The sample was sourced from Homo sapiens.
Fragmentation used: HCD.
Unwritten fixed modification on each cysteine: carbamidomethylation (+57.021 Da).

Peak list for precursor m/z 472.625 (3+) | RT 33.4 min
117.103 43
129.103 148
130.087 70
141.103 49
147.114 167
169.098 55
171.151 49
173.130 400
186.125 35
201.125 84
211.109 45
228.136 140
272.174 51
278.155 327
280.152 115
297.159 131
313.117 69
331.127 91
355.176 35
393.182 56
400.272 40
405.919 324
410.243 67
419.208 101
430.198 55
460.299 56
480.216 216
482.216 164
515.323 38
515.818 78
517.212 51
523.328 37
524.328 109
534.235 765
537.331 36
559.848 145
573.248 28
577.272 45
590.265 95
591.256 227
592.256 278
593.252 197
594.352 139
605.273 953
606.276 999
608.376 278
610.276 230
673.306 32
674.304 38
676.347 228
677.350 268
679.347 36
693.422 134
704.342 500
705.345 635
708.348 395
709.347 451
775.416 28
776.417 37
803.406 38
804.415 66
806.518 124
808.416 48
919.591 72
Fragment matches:
- y2, 272.174
- y3, 400.272
- y4, 537.331
- y5, 594.352
- y6, 693.422
- y8, 919.591
- y8(2+), 460.299
- y9(2+), 524.328
- y10(2+), 559.848
- y11(2+), 608.376
- y11(3+), 405.919
- b2, 201.125
- y9-NH3(2+), 515.818
- a2, 173.130
Candidate sequences:
1. TVPAQILVGHKPR [good, 90%]
PTMs: none
Formula: C64H110N20O16
Monoisotopic mass: 1414.8409 Da
Protein's organism: Homo sapiens